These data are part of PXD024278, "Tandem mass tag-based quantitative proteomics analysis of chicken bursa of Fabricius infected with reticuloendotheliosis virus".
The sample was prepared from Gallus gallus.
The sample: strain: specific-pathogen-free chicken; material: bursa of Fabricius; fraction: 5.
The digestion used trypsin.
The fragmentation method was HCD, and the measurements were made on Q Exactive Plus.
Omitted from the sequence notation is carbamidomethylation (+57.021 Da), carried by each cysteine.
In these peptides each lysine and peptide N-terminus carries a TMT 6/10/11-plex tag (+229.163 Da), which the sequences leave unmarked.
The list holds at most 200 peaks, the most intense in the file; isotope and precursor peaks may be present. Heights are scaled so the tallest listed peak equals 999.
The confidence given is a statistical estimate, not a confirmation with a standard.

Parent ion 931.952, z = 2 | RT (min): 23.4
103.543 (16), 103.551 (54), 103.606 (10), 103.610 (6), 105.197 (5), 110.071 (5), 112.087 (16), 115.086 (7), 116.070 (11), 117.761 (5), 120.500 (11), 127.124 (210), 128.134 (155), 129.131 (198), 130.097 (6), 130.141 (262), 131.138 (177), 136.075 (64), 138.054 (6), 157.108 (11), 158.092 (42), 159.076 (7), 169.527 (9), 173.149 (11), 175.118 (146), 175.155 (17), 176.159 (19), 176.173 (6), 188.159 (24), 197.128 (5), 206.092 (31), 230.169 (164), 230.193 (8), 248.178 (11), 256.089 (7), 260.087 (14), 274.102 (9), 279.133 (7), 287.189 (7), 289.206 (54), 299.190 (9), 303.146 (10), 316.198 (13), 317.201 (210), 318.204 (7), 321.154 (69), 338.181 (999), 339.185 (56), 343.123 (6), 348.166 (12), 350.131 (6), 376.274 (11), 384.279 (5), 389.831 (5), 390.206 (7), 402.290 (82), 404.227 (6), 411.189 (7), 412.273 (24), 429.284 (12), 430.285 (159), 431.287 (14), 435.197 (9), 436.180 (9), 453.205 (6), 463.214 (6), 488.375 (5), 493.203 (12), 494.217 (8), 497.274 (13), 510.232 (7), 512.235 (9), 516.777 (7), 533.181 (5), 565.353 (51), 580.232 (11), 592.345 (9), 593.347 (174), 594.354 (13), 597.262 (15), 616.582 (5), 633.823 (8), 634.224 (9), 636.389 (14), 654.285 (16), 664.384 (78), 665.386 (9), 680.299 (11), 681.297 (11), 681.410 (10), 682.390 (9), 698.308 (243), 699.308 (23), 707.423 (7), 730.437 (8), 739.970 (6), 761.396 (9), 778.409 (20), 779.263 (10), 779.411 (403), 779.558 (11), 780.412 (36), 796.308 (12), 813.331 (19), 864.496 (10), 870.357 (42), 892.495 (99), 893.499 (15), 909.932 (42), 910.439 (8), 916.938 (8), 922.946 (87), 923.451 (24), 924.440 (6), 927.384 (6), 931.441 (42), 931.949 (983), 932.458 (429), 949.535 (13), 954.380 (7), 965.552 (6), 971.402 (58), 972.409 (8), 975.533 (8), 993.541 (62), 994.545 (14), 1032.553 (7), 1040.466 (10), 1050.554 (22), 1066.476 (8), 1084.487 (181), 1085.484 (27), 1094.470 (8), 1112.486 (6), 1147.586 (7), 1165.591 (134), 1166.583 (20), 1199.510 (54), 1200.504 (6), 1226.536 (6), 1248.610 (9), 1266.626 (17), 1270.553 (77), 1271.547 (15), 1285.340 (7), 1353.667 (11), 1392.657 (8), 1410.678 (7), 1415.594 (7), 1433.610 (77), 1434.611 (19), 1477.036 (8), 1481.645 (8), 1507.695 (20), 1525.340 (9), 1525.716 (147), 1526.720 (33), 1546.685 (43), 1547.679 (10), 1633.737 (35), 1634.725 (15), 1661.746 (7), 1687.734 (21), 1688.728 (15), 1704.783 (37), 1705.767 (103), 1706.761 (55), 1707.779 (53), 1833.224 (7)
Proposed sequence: SLYADITGDTSGDYR (0.99)
PTMs: only the fixed ones
Theoretical neutral mass: 1861.8897 Da
Cleavages seen: 14 of 14
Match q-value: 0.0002
Observed mass: 1861.889 Da
Matched peaks: imm. R-NH3 at 112.09; reporter ion at 127.12; reporter ion at 128.13; reporter ion at 129.13; reporter ion at 130.14; reporter ion at 131.14; imm. Y at 136.08; y1-H2O at 157.11; y1-NH3 at 158.09; int TG at 159.08; y1 at 175.12; intact tag at 230.17; int SGD at 260.09; int TGD at 274.10; a1 at 289.21; b1 at 317.20; b1 isotope at 318.20; y2-NH3 at 321.15; y2 at 338.18; y2 isotope at 339.19; int YAD at 350.13; a2 at 402.29; b2-H2O at 412.27; b2 at 430.29; b2 isotope at 431.29; y3-H2O at 435.20; y3-NH3 at 436.18; y3 at 453.21; int LYAD at 463.21; y4-NH3 at 493.20; y4 at 510.23; a3 at 565.35; y5-NH3 at 580.23; b3 at 593.35; b3 isotope at 594.35; y5 at 597.26; a4 at 636.39; b4 at 664.38; b4 isotope at 665.39; y6-H2O at 680.30; y6 at 698.31; y6 isotope at 699.31; b5-H2O at 761.40; b5 at 779.41; b5 isotope at 780.41; y7-NH3 at 796.31; y7 at 813.33; a6 at 864.50; y8 at 870.36; b6 at 892.50; b6 isotope at 893.50; precursor-H2O^2 at 922.95; precursor-H2O^2 isotope at 923.45; precursor^2 at 931.95; precursor^2 isotope at 932.46; y9-NH3 at 954.38; a7 at 965.55; y9 at 971.40; y9 isotope at 972.41; b7-H2O at 975.53; b7 at 993.54; b7 isotope at 994.55; b8-H2O at 1032.55; b8 at 1050.55; y10-H2O at 1066.48; y10 at 1084.49; y10 isotope at 1085.48; b9-H2O at 1147.59; b9 at 1165.59; y11 at 1199.51; y11 isotope at 1200.50; b10 at 1266.63; y12 at 1270.55; y12 isotope at 1271.55; b11 at 1353.67; b12 at 1410.68; y13-H2O at 1415.59; y13 at 1433.61; y13 isotope at 1434.61; b13-H2O at 1507.70; b13 at 1525.72; b13 isotope at 1526.72; y14 at 1546.69; y14 isotope at 1547.68